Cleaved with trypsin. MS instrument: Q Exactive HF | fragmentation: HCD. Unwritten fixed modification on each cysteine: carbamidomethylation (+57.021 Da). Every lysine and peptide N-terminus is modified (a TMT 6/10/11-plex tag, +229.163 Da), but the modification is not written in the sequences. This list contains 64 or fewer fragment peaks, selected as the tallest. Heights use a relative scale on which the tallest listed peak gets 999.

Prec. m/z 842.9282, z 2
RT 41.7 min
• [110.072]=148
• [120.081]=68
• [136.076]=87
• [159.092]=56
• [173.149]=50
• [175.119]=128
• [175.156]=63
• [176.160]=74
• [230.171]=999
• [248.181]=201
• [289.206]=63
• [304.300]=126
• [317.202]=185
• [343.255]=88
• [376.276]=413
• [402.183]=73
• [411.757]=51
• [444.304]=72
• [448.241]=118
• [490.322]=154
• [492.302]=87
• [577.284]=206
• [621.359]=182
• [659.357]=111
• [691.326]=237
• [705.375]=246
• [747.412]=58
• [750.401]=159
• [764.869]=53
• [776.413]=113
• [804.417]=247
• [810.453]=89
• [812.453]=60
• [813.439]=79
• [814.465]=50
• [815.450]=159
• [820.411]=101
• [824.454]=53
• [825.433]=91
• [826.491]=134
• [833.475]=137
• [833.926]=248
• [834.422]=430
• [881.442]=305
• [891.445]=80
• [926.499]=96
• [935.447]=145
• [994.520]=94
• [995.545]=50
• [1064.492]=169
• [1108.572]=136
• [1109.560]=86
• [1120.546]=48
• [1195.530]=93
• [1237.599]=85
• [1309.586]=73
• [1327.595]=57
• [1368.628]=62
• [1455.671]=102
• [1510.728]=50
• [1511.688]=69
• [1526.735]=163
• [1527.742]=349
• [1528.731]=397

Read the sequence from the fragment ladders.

Precursor m/z = 842.9282, charge = 2+, neutral mass = 1683.842 Da.

y series | from C-terminus | start H2O + H+ (19.018):
y1 376.276: +357.258 = K(+229.16)
y2 490.322: +114.046 = N
y3 621.359: +131.037 = M
y4 750.401: +129.042 = E
y5 881.442: +131.041 = M
y6 994.520: +113.078 = L/I
y7 1108.572: +114.052 = N
y8 1237.599: +129.027 = E
y9 1368.628: +131.029 = M
Going from the last y ion to the whole peptide (MH+): 316.22 = S with the terminal +229.16

b ions read from the N-terminal end; the starting point is a proton (1.007):
b1 317.202: +316.195 = S with the terminal +229.16
b2 448.241: +131.039 = M
b3 577.284: +129.043 = E
b4 691.326: +114.042 = N
b5 804.417: +113.091 = L/I
b6 935.447: +131.030 = M
b7 1064.492: +129.045 = E
b8 1195.530: +131.038 = M
b9 1309.586: +114.056 = N
Last b ion to whole peptide (MH+, less water): 357.25 = K(+229.16)

The spectrum matches SMENIMEMNK, whose calculated mass is 1683.840 Da. Telling L from I takes more than these masses.

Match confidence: secure, 99%
Peak assignments:
376.276: y1
490.322: y2
621.359: y3
750.401: y4
881.442: y5
994.520: y6
1108.572: y7
1237.599: y8
1368.628: y9
317.202: b1
448.241: b2
577.284: b3
691.326: b4
804.417: b5
935.447: b6
1064.492: b7
1195.530: b8
1309.586: b9
289.206: a1
776.413: a5
833.926: parent-H2O++
834.422: parent-NH3++
230.171: cleaved tag